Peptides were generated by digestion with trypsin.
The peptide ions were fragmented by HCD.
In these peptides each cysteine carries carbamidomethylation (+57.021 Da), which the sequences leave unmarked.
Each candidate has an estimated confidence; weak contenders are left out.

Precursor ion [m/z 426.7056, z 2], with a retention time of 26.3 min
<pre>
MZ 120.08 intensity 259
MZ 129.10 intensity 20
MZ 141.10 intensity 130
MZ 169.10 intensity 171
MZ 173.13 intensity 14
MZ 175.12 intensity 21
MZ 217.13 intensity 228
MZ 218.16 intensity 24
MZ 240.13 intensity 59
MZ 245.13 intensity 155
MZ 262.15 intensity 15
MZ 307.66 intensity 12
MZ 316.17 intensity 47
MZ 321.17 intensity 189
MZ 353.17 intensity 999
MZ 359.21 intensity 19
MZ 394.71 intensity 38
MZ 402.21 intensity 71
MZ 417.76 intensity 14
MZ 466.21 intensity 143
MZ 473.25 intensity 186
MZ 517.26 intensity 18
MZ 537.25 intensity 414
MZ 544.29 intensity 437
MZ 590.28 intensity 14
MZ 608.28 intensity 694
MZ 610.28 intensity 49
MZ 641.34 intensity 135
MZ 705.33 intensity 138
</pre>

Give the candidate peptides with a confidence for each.
  FPAAGM(ox)SR, probability 99%

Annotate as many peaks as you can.
353.17 [y7(2+)], 608.28 [y6], 544.29 [y6-CH4SO], 537.25 [y5], 120.08 [immonium F], 217.13 [a2], 321.17 [y7-CH4SO(2+)], 473.25 [y5-CH4SO], 169.10 [internal PA], 245.13 [b2], 466.21 [y4], 705.33 [y7], 641.34 [y7-CH4SO], 141.10 [internal PA-CO], 402.21 [y4-CH4SO], 240.13 [internal PAA], 316.17 [b3], 394.71 [precursor-CH4SO(2+)], 175.12 [y1], 262.15 [y2], 590.28 [y6-H2O]

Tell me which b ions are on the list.
b2 and b3.